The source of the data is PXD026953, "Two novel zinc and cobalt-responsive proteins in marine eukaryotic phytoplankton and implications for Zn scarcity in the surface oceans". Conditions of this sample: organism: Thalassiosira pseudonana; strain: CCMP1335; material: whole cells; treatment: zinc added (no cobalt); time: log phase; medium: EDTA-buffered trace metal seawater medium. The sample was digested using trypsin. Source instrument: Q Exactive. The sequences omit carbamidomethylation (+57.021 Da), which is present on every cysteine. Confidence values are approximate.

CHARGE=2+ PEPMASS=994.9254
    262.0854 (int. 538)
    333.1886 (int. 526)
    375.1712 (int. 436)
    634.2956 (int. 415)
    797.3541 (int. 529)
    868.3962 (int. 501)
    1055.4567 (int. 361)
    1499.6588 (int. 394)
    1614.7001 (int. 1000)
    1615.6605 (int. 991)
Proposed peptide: M[Oxidation]NIDTDTQWAYWDGTR
Assignment confidence: 90%
Chemical formula: C86H121N23O30S
Precursor error: -0.4 ppm
Neutral mass: 1987.836 Da
Order not fixed by the main ion series: M1-N2, T5-W9, W12-D13, G14-R16
Peaks accounted for:
y3	333.1886
y5	634.2956
y6	797.3541
y7	868.3962
y12	1499.6588
y13	1614.7001
b2	262.0854
b3	375.1712